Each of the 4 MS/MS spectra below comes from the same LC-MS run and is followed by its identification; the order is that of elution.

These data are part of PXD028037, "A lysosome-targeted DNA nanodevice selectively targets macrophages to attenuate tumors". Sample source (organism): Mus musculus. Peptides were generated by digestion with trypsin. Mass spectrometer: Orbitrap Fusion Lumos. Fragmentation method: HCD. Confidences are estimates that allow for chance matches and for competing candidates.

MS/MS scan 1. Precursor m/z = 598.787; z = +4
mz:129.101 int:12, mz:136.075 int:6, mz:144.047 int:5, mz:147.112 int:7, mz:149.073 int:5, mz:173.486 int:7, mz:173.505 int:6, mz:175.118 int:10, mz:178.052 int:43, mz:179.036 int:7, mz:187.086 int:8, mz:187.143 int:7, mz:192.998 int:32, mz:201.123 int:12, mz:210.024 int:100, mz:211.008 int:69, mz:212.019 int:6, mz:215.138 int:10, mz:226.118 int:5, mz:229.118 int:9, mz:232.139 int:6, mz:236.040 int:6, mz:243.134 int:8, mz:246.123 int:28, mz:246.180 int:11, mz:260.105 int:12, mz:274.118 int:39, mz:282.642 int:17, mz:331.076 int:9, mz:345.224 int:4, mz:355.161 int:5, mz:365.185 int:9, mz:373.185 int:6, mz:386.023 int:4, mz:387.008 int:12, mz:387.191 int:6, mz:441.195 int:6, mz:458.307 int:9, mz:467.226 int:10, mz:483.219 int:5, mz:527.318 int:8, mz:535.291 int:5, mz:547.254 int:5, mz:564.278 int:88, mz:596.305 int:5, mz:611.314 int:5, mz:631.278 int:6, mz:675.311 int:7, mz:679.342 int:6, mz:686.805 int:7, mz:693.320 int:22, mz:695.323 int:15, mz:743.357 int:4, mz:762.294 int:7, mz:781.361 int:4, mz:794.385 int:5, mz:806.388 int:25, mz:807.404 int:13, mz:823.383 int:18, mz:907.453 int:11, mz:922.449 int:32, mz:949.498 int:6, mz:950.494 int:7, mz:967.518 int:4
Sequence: MQQENMKPQEQLTLEPYER, strong, 90%
Annotated peaks:
mz:129.101 int:12 unassigned, mz:136.075 int:6 imm(Y), mz:144.047 int:5 unassigned, mz:147.112 int:7 unassigned, mz:149.073 int:5 unassigned, mz:173.486 int:7 unassigned, mz:173.505 int:6 unassigned, mz:175.118 int:10 y1, mz:178.052 int:43 unassigned, mz:179.036 int:7 unassigned, mz:187.086 int:8 unassigned, mz:187.143 int:7 unassigned, mz:192.998 int:32 unassigned, mz:201.123 int:12 unassigned, mz:210.024 int:100 unassigned, mz:211.008 int:69 unassigned, mz:212.019 int:6 unassigned, mz:215.138 int:10 unassigned, mz:226.118 int:5 unassigned, mz:229.118 int:9 unassigned, mz:232.139 int:6 unassigned, mz:236.040 int:6 unassigned, mz:243.134 int:8 unassigned, mz:246.123 int:28 unassigned, mz:246.180 int:11 unassigned, mz:260.105 int:12 b2, mz:274.118 int:39 unassigned, mz:282.642 int:17 y4++, mz:331.076 int:9 unassigned, mz:345.224 int:4 unassigned, mz:355.161 int:5 internal-PQE, mz:365.185 int:9 unassigned, mz:373.185 int:6 unassigned, mz:386.023 int:4 unassigned, mz:387.008 int:12 unassigned, mz:387.191 int:6 unassigned, mz:441.195 int:6 unassigned, mz:458.307 int:9 unassigned, mz:467.226 int:10 y3, mz:483.219 int:5 internal-PQEQ, mz:527.318 int:8 unassigned, mz:535.291 int:5 unassigned, mz:547.254 int:5 y4-NH3, mz:564.278 int:88 y4, mz:596.305 int:5 internal-PQEQL, mz:611.314 int:5 unassigned, mz:631.278 int:6 unassigned, mz:675.311 int:7 y5-H2O, mz:679.342 int:6 unassigned, mz:686.805 int:7 b11++, mz:693.320 int:22 y5, mz:695.323 int:15 unassigned, mz:743.357 int:4 b12++, mz:762.294 int:7 b6, mz:781.361 int:4 unassigned, mz:794.385 int:5 unassigned, mz:806.388 int:25 unassigned, mz:807.404 int:13 y13-NH3++, mz:823.383 int:18 unassigned, mz:907.453 int:11 y7, mz:922.449 int:32 unassigned, mz:949.498 int:6 unassigned, mz:950.494 int:7 unassigned, mz:967.518 int:4 unassigned

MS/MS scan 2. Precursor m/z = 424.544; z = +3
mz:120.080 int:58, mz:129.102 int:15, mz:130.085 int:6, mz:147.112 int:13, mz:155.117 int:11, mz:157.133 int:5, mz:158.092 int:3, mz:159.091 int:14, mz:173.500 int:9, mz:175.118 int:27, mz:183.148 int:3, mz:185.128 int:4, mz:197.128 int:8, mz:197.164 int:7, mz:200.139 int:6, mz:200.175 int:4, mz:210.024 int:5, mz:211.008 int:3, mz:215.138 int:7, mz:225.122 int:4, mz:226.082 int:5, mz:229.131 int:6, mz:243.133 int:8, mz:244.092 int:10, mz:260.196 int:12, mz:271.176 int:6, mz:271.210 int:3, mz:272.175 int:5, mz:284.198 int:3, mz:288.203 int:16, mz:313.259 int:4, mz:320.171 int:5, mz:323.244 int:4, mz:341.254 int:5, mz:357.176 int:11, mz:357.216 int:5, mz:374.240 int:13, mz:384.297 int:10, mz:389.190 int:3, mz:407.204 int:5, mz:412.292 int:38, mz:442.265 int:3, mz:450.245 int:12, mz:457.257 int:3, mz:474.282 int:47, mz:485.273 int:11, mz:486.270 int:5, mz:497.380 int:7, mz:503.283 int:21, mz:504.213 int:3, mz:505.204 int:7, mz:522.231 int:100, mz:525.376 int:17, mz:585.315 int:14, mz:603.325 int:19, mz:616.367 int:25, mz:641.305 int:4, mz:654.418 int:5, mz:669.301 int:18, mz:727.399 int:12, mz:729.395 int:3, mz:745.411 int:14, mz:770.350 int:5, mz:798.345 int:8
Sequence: RYSDFEWLR, very strong, 99%
Annotated peaks:
mz:120.080 int:58 imm(F), mz:129.102 int:15 unassigned, mz:130.085 int:6 unassigned, mz:147.112 int:13 unassigned, mz:155.117 int:11 unassigned, mz:157.133 int:5 unassigned, mz:158.092 int:3 y1-NH3, mz:159.091 int:14 imm(W), mz:173.500 int:9 unassigned, mz:175.118 int:27 y1, mz:183.148 int:3 unassigned, mz:185.128 int:4 unassigned, mz:197.128 int:8 unassigned, mz:197.164 int:7 unassigned, mz:200.139 int:6 unassigned, mz:200.175 int:4 unassigned, mz:210.024 int:5 unassigned, mz:211.008 int:3 unassigned, mz:215.138 int:7 unassigned, mz:225.122 int:4 unassigned, mz:226.082 int:5 unassigned, mz:229.131 int:6 y3-NH3++, mz:243.133 int:8 unassigned, mz:244.092 int:10 unassigned, mz:260.196 int:12 unassigned, mz:271.176 int:6 y2-NH3, mz:271.210 int:3 unassigned, mz:272.175 int:5 unassigned, mz:284.198 int:3 unassigned, mz:288.203 int:16 y2, mz:313.259 int:4 unassigned, mz:320.171 int:5 b2, mz:323.244 int:4 unassigned, mz:341.254 int:5 unassigned, mz:357.176 int:11 unassigned, mz:357.216 int:5 unassigned, mz:374.240 int:13 unassigned, mz:384.297 int:10 unassigned, mz:389.190 int:3 b3-H2O, mz:407.204 int:5 b3, mz:412.292 int:38 unassigned, mz:442.265 int:3 unassigned, mz:450.245 int:12 unassigned, mz:457.257 int:3 y3-NH3, mz:474.282 int:47 y3, mz:485.273 int:11 unassigned, mz:486.270 int:5 unassigned, mz:497.380 int:7 unassigned, mz:503.283 int:21 unassigned, mz:504.213 int:3 unassigned, mz:505.204 int:7 b4-NH3, mz:522.231 int:100 b4, mz:525.376 int:17 unassigned, mz:585.315 int:14 y4-H2O, mz:603.325 int:19 y4, mz:616.367 int:25 unassigned, mz:641.305 int:4 a5, mz:654.418 int:5 unassigned, mz:669.301 int:18 b5, mz:727.399 int:12 unassigned, mz:729.395 int:3 unassigned, mz:745.411 int:14 unassigned, mz:770.350 int:5 a6, mz:798.345 int:8 b6
Looks chimeric with: KVLAIELENLK, charge 3, m/z 423.93; its peaks: 147.112 [y1]; 260.196 [y2]; 341.254 [b3]; 374.240 [y3]; 412.292 [b4]; 503.283 [y4]; 525.376 [b5]; 616.367 [y5]; 654.418 [b6]; 745.411 [y6]

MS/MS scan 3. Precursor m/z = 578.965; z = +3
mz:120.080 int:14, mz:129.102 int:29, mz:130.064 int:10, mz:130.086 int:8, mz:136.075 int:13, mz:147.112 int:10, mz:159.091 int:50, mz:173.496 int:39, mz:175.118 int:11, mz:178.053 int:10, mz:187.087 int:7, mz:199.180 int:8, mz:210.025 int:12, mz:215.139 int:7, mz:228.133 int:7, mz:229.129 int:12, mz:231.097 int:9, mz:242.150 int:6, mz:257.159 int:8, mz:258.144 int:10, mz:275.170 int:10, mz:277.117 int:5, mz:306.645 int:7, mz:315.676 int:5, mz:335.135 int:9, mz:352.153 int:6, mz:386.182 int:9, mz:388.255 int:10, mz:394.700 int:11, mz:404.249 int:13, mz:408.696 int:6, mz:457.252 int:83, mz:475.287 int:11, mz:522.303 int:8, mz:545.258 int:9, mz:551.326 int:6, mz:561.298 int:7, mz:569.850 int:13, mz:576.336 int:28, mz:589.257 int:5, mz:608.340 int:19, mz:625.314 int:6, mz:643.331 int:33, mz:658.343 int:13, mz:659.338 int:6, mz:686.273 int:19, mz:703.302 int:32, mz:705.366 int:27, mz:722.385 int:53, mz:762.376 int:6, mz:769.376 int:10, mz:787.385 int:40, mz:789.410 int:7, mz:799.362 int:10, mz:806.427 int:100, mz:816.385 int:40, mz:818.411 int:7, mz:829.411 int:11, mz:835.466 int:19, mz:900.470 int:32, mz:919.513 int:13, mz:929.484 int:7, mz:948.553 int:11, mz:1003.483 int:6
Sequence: KNWC[+57.0215]NLITETAGSLK, very strong, 99%
Annotated peaks:
mz:120.080 int:14 unassigned, mz:129.102 int:29 y1-H2O, mz:130.064 int:10 unassigned, mz:130.086 int:8 y1-NH3, mz:136.075 int:13 unassigned, mz:147.112 int:10 y1, mz:159.091 int:50 imm(W), mz:173.496 int:39 unassigned, mz:175.118 int:11 unassigned, mz:178.053 int:10 unassigned, mz:187.087 int:7 unassigned, mz:199.180 int:8 unassigned, mz:210.025 int:12 unassigned, mz:215.139 int:7 unassigned, mz:228.133 int:7 unassigned, mz:229.129 int:12 unassigned, mz:231.097 int:9 unassigned, mz:242.150 int:6 unassigned, mz:257.159 int:8 unassigned, mz:258.144 int:10 internal-GSL, mz:275.170 int:10 unassigned, mz:277.117 int:5 unassigned, mz:306.645 int:7 unassigned, mz:315.676 int:5 unassigned, mz:335.135 int:9 unassigned, mz:352.153 int:6 b5++, mz:386.182 int:9 unassigned, mz:388.255 int:10 unassigned, mz:394.700 int:11 unassigned, mz:404.249 int:13 y4, mz:408.696 int:6 b6++, mz:457.252 int:83 unassigned, mz:475.287 int:11 y5, mz:522.303 int:8 unassigned, mz:545.258 int:9 unassigned, mz:551.326 int:6 unassigned, mz:561.298 int:7 unassigned, mz:569.850 int:13 unassigned, mz:576.336 int:28 y6, mz:589.257 int:5 b4, mz:608.340 int:19 unassigned, mz:625.314 int:6 unassigned, mz:643.331 int:33 unassigned, mz:658.343 int:13 unassigned, mz:659.338 int:6 unassigned, mz:686.273 int:19 b5-NH3, mz:703.302 int:32 b5, mz:705.366 int:27 unassigned, mz:722.385 int:53 unassigned, mz:762.376 int:6 unassigned, mz:769.376 int:10 unassigned, mz:787.385 int:40 unassigned, mz:789.410 int:7 y8-NH3, mz:799.362 int:10 b6-NH3, mz:806.427 int:100 y8, mz:816.385 int:40 b6, mz:818.411 int:7 unassigned, mz:829.411 int:11 unassigned, mz:835.466 int:19 unassigned, mz:900.470 int:32 unassigned, mz:919.513 int:13 y9, mz:929.484 int:7 unassigned, mz:948.553 int:11 unassigned, mz:1003.483 int:6 unassigned
Looks chimeric with: VKFEVQSSWWPNAR, charge 3, m/z 578.63; its peaks: 175.118 [y1]; 457.252 [y4]; 643.331 [y5]; 829.411 [y6]; 1003.483 [y8]

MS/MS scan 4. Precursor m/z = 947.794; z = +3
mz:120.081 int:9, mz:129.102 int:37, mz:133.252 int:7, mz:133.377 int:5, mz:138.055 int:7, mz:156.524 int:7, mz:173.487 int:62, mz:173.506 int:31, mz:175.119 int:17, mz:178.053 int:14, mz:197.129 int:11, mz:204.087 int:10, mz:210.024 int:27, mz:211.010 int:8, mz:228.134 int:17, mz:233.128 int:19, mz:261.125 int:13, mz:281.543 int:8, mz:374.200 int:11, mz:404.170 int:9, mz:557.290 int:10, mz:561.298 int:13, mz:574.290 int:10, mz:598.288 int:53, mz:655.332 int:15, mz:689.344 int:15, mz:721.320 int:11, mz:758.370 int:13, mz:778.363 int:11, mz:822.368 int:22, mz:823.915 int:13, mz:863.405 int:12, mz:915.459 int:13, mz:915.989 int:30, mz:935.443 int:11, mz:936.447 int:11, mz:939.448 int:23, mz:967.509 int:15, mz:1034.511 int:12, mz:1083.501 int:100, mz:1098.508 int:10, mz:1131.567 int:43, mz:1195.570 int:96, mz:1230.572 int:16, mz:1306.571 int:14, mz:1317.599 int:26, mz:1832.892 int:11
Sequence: AKC[+57.0215]ELSSSVQTDINLPYLTM[+15.9949]DASGPK, strong, 90%
Annotated peaks:
mz:120.081 int:9 unassigned, mz:129.102 int:37 y1-H2O, mz:133.252 int:7 unassigned, mz:133.377 int:5 unassigned, mz:138.055 int:7 unassigned, mz:156.524 int:7 unassigned, mz:173.487 int:62 unassigned, mz:173.506 int:31 unassigned, mz:175.119 int:17 unassigned, mz:178.053 int:14 unassigned, mz:197.129 int:11 unassigned, mz:204.087 int:10 unassigned, mz:210.024 int:27 unassigned, mz:211.010 int:8 unassigned, mz:228.134 int:17 unassigned, mz:233.128 int:19 unassigned, mz:261.125 int:13 unassigned, mz:281.543 int:8 unassigned, mz:374.200 int:11 unassigned, mz:404.170 int:9 unassigned, mz:557.290 int:10 unassigned, mz:561.298 int:13 unassigned, mz:574.290 int:10 y6, mz:598.288 int:53 y11++, mz:655.332 int:15 unassigned, mz:689.344 int:15 unassigned, mz:721.320 int:11 y7, mz:758.370 int:13 b14-H2O++, mz:778.363 int:11 unassigned, mz:822.368 int:22 y8, mz:823.915 int:13 b15++, mz:863.405 int:12 b8, mz:915.459 int:13 unassigned, mz:915.989 int:30 unassigned, mz:935.443 int:11 y9, mz:936.447 int:11 y9 isotope, mz:939.448 int:23 unassigned, mz:967.509 int:15 unassigned, mz:1034.511 int:12 y10-CH4SO, mz:1083.501 int:100 unassigned, mz:1098.508 int:10 y10, mz:1131.567 int:43 y11-CH4SO, mz:1195.570 int:96 y11, mz:1230.572 int:16 unassigned, mz:1306.571 int:14 b12, mz:1317.599 int:26 unassigned, mz:1832.892 int:11 unassigned
Looks chimeric with: LGFNFSFPC[+57.0215]HQTGLDR, charge 2, m/z 948.44; its peaks: 175.119 [y1]; 561.298 [y5]; 1083.501 [y9]; 1230.572 [y10]; 1317.599 [y11]